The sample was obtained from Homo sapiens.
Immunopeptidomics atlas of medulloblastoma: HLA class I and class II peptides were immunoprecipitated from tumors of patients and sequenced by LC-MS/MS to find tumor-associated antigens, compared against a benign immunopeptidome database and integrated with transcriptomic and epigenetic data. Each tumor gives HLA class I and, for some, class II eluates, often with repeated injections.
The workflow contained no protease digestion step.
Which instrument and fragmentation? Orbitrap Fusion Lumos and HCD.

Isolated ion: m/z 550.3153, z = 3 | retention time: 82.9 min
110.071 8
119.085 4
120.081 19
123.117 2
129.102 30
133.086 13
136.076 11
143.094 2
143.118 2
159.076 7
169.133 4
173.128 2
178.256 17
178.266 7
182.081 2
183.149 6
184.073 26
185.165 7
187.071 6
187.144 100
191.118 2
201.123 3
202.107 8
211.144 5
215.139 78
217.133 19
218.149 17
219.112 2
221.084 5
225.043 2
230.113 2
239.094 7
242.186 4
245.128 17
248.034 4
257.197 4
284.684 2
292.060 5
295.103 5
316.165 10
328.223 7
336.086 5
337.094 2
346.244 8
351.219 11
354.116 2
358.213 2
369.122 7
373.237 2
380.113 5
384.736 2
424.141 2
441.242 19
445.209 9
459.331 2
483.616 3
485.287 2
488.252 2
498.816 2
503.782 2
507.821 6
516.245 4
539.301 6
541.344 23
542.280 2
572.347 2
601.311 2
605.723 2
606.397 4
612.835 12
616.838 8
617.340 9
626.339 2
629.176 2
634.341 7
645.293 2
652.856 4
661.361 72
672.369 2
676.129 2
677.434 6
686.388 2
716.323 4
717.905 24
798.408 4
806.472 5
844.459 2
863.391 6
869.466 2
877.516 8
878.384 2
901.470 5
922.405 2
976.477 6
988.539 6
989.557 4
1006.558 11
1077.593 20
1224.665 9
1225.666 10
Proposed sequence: TLLPFAEAEAFLKKA
Confidence: high
Mods: none
Molecular formula: C79H125N17O21
Calculated monoisotopic mass: 1647.9236 Da
Mass error: +0.3 ppm
Bond coverage: 12 of 14
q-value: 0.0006
Protein match: MAP7 domain-containing protein 1 (MAP7D1, Q3KQU3)
Location: 816-830
Taxon: Homo sapiens
Precursor neutral mass: 1647.924 Da
Fragment ions: 218.149 [y2], 346.244 [y3], 459.331 [y4], 606.397 [y5], 677.434 [y6], 806.472 [y7], 877.516 [y8], 1006.558 [y9], 503.782 [y9++], 1077.593 [y10], 539.301 [y10++], 1224.665 [y11], 612.835 [y11++], 661.361 [y12++], 441.242 [y12+++], 717.905 [y13++], 215.139 [b2], 328.223 [b3], 572.347 [b5], 201.123 [y2-NH3], 988.539 [y9-H2O], 187.144 [a2], 183.149 [int(LP-CO)], 191.118 [int(FA-CO)], 211.144 [int(LP)], 217.133 [int(PF-CO)], 219.112 [int(FA)], 242.186 [int(LK)], 245.128 [int(PF)], 257.197 [int(KK)], 316.165 [int(PFA)], 358.213 [int(LPF)], 445.209 [int(PFAE)], 516.245 [int(PFAEA)], 120.081 [imm F], 1225.666 [y11 M+1]